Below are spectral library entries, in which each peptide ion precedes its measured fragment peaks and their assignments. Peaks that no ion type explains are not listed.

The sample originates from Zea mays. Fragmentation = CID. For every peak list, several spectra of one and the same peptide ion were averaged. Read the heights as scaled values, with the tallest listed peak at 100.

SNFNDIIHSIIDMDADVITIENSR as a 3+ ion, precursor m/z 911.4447
376.19	8	y3
505.23	30	y4
618.31	34	y5
685.33	15	b12(2+)
719.36	100	y6
750.85	7	b13(2+)
808.36	15	b14(2+)
808.86	17	b14(2+)+i
832.44	88	y7
843.88	11	b15(2+)
901.39	41	b16(2+)
905.76	7	precursor-17(3+)
931.51	18	y8
941.93	8	b17-18(2+)
950.93	35	b17(2+)
1007.47	14	b18(2+)
1046.53	19	y9
1057.99	9	b19(2+)
1105.53	5	b20-18(2+)
1106.03	7	b20-18(2+)+i
1117.57	9	y10
1141.55	7	b10
1232.60	7	y11
1254.63	6	b11
Chance of being right: 99%

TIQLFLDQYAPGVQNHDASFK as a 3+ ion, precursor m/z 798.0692
187.14	11	a2
343.19	47	b3
374.24	25	internal LFL
428.28	7	a4
452.24	11	y4
456.28	33	b4
478.19	11	internal DQYA
575.35	22	a5
585.33	39	b5-18
600.29	46	y11(2+)
603.34	100	b5
635.80	15	y12(2+)
636.31	16	y12(2+)+i
698.42	18	b6-18
716.42	12	b6
717.34	23	y13(2+)
726.68	26	y19(3+)
727.02	45	y19(3+)+i
781.36	24	y14(2+)
838.87	50	y15(2+)
946.43	13	y8
968.95	79	y17(2+)
1025.49	57	y18(2+)
1081.01	17	y19-17(2+)
1089.52	40	y19(2+)
1199.57	33	y11
Chance of being right: 99%

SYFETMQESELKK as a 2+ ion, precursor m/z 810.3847
223.10	41	a2
251.10	19	b2
378.16	13	internal FET
398.16	43	b3
517.33	21	y4
527.20	40	b4
604.36	36	y5
610.24	28	b5-18
628.25	34	b5
676.31	29	y11-18(2+)
685.33	100	y11(2+)
733.40	50	y6
766.86	21	y12(2+)
801.37	35	precursor-18(2+)
801.87	38	precursor-17(2+)
843.45	10	y7-18
861.46	71	y7
887.34	19	b7
992.49	59	y8
1093.54	75	y9
1222.59	43	y10
1369.65	16	y11
Chance of being right: 99%